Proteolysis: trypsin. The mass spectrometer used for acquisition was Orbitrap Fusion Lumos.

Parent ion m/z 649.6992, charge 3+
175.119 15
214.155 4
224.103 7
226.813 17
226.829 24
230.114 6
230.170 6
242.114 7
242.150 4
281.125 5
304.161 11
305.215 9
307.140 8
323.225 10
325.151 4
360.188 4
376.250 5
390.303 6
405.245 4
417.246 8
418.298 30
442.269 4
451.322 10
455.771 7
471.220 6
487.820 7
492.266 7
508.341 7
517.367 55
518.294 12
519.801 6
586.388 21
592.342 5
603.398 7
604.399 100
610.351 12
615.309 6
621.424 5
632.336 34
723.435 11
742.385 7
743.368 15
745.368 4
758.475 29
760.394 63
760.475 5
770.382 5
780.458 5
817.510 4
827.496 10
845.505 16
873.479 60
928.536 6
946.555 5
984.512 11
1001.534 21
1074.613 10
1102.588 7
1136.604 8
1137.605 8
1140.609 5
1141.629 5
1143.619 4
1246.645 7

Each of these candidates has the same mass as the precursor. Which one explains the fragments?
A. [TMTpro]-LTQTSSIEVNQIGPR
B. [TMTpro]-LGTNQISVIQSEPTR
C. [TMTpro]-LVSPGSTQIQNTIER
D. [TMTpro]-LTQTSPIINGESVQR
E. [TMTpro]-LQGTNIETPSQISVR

Answer C: [TMTpro]-LVSPGSTQIQNTIER. For the b and y ions, the match counts are 3 for A, 2 for B, 17 for C, 2 for D and 2 for E.

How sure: 0.99
Fragment assignments:
m/z 175.119: y(1)
m/z 214.155: int QI-CO
m/z 224.103: int SPG-H2O
m/z 230.114: int TQ
m/z 242.114: int SPG
m/z 242.150: int QI
m/z 304.161: y(2)
m/z 305.215: cleaved tag
m/z 390.303: a(1)
m/z 417.246: y(3)
m/z 418.298: b(1)
m/z 471.220: int PGSTQ
m/z 492.266: y(8)-H2O 2+
m/z 517.367: b(2)
m/z 518.294: y(4)
m/z 586.388: b(3)-H2O
m/z 604.399: b(3)
m/z 615.309: y(5)-NH3
m/z 632.336: y(5)
m/z 742.385: y(6)-H2O
m/z 743.368: y(6)-NH3
m/z 758.475: b(5)
m/z 760.394: y(6)
m/z 817.510: a(6)
m/z 827.496: b(6)-H2O
m/z 845.505: b(6)
m/z 873.479: y(7)
m/z 928.536: b(7)-H2O
m/z 946.555: b(7)
m/z 984.512: y(8)-NH3
m/z 1001.534: y(8)
m/z 1074.613: b(8)
m/z 1102.588: y(9)
m/z 1246.645: y(11)